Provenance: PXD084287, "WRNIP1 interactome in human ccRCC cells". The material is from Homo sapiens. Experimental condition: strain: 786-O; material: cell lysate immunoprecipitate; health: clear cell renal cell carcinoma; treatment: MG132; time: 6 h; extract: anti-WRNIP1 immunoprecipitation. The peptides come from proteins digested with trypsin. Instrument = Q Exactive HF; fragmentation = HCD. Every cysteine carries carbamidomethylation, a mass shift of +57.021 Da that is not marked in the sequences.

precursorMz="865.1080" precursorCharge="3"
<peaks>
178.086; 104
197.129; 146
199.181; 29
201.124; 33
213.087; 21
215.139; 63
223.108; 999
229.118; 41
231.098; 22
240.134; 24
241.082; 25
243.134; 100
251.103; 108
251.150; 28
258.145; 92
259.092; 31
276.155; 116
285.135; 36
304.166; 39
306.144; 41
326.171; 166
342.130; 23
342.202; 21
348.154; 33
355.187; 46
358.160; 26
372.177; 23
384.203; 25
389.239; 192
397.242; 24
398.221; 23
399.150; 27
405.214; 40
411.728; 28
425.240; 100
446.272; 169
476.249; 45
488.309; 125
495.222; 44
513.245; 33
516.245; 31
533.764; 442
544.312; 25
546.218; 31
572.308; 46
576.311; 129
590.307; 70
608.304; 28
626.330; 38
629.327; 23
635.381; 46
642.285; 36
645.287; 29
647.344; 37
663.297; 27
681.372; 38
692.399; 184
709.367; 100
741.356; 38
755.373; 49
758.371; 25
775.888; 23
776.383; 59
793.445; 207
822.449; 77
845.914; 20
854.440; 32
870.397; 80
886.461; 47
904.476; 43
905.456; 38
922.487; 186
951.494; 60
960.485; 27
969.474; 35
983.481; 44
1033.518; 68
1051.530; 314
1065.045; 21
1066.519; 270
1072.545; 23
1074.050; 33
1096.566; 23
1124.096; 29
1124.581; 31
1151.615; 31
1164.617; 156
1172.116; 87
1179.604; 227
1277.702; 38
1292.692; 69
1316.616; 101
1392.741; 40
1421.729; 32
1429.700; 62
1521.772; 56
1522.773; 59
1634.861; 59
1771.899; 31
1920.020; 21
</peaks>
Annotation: 276.155 y2 +EK, 389.239 y3 +L, 488.309 y4 +V, 635.381 y5 +F, 692.399 y6 +G, 793.445 y7 +T, 922.487 y8 +E, 1051.530 y9 +E, 1164.617 y10 +I, 1277.702 y11 +I, 1521.772 y13 +ED, 1634.861 y14 +L, 1771.899 y15 +H, 886.461 y15(2+), 1074.050 y18(2+) +EVF, 1172.116 y20(2+) +PV, 251.103 b2 +SY, 348.154 b3 +P, 1072.545 b9, 1316.616 b11 +ED, 1429.700 b12 +I, 258.145 y2-H2O, 904.476 y8-H2O, 905.456 y8-NH3, 1033.518 y9-H2O, 1065.045 y18-H2O(2+), 223.108 a2, 197.129 int. PV, 201.124 int. VE-CO, 213.087 int. ET-H2O, 215.139 int. LE-CO, 229.118 int. VE, 231.098 int. ET, 241.082 int. EE-H2O, 243.134 int. LE, 251.150 int. HL, 259.092 int. EE, 285.135 int. FH, 304.166 int. GFV, 306.144 int. TGF, 326.171 int. PVE, 342.202 int. DII, 358.160 int. LED, 372.177 int. IEE, 384.203 int. VFH, 398.221 int. FHL, 405.214 int. TGFV, 425.240 int. PVEV, 495.222 int. HLED, 513.245 int. EVFH, 572.308 int. PVEVF, 709.367 int. PVEVFH, 1522.773 y13 13C
Suggested sequence: SYPVEVFHLEDIIEETGFVLEK - confident
Modifications: none; Molecular formula: C121H181N25O38; Precursor error: +0.9 ppm